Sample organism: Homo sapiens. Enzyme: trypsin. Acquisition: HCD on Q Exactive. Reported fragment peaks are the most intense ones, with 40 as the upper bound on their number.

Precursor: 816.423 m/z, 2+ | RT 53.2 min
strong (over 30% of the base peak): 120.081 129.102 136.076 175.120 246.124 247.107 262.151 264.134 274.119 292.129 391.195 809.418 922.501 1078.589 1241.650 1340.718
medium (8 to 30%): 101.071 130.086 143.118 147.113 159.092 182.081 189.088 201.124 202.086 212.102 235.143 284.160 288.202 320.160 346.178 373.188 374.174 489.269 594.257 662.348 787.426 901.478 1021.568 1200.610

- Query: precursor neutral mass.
  1630.831 Da, from (m/z − 1.00728) × 2.

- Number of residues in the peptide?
  14 amino acid residues.

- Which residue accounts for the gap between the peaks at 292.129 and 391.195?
  The match is valine (V): gap 99.066, residue mass 99.068.

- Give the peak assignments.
  y1 175.12
y2 262.15
y6 662.35
y7 809.42
y8 922.50
y9 1021.57
y10 1078.59
y12 1340.72
b2 292.13
b3 391.20
b11 1241.65
b2-18 274.12
b3-18 373.19
b3-17 374.17
b5-17 594.26
a1 101.07
a2 264.13
SL internal 201.12
VYG internal 320.16
imm F 120.08
imm Y 136.08

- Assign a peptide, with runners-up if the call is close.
  QYVYGVLFSLAESR
ID confidence: confident

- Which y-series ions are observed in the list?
  y1, y2, y6, y7, y8, y9, y10 and y12.